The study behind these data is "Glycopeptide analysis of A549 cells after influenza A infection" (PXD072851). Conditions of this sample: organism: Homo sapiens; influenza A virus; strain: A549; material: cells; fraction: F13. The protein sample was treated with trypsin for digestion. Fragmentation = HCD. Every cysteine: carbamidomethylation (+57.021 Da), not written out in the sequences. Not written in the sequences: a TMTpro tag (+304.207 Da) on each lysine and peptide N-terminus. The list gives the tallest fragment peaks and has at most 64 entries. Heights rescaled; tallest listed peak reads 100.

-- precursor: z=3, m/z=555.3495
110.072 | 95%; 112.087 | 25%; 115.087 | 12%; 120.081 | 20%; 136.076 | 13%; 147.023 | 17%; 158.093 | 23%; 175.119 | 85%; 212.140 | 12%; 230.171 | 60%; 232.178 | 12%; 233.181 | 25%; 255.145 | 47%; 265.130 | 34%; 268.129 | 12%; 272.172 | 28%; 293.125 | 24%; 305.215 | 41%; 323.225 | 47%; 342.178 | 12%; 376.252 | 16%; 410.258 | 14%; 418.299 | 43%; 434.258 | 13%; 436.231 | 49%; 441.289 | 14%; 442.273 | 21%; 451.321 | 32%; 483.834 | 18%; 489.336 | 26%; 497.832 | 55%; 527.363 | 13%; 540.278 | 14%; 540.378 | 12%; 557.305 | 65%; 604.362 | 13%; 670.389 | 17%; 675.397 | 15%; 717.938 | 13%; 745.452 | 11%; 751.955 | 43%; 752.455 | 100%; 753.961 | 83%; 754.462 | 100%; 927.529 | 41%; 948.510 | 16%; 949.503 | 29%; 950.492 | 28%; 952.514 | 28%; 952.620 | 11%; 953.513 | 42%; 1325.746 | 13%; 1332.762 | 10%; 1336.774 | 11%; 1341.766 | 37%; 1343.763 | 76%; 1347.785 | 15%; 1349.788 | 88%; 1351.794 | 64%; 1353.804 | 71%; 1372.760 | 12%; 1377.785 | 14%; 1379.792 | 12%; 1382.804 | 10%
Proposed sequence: KGSLLPTSPR
Confidence: near certain, 99%
Elemental formula: C62[13C]14H132N16[15N]4O20 | Monoisotopic mass: 1663.0278 Da | Intensity explained: 23% | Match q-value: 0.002
Ion assignments: 175.12 is y1 +R | 272.17 is y2 +P | 557.31 is y5 +PTS | 670.39 is y6 +L | 927.53 is y9 +GSL | 441.29 is b3++ +KGS | 497.83 is b4++ +L | 158.09 is y1-NH3 | 255.15 is y2-NH3 | 342.18 is y3-NH3 | 540.28 is y5-NH3 | 112.09 is imm(R-NH3) | 305.22 is whole tag